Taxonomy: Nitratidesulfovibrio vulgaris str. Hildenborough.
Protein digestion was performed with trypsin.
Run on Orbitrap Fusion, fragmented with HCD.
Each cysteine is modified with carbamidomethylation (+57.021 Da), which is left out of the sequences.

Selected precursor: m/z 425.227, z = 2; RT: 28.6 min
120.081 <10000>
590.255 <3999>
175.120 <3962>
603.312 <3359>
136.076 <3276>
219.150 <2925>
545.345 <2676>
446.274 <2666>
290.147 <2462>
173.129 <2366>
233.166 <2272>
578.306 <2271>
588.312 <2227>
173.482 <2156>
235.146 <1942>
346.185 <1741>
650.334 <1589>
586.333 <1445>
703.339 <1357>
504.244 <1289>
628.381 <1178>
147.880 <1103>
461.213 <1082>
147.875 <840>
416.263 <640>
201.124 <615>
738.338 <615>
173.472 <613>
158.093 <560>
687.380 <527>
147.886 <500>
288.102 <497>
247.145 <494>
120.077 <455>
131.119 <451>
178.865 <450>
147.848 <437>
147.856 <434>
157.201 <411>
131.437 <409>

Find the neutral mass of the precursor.
848.439 Da, found by subtracting 1.00728 from the m/z and multiplying the difference by 2.

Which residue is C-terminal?
R, arginine.

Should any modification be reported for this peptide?
No, nothing to report.

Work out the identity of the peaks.
120.081 immonium F; 175.120 y1; 603.312 y5; 219.150 a2; 290.147 y2; 504.244 y4; 158.093 y1-NH3; 247.145 b2

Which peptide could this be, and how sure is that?
FVVVDDR
Match confidence: 90%

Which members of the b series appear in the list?
b2.

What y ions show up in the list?
y1, y2, y4 and y5.

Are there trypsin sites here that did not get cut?
No missed sites.